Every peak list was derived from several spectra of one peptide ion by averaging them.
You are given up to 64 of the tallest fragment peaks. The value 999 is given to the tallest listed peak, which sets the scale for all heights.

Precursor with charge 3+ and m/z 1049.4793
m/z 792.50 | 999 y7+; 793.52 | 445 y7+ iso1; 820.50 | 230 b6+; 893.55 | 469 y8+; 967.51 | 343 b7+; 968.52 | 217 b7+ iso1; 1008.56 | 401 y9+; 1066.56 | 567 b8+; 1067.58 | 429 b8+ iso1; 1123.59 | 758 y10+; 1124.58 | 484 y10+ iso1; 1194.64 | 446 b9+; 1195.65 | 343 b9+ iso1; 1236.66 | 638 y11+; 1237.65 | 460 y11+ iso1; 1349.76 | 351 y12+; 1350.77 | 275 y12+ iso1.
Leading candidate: LFFHDC[+57.0215]FVQGC[+57.0215]DASLLLDDTPSFQGEK
Assignment confidence: 90%
Other contenders: none
Chemical formula: C140H204N34O45S2 | Bond coverage: 10 of 26 | Residues whose order the peaks leave open: L1-C6, G10-L15, P21-K27

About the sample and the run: The biological material was derived from Zea mays. Fragmentation was done with HCD. Fragment masses are of low resolution, good to about 0.5 m/z.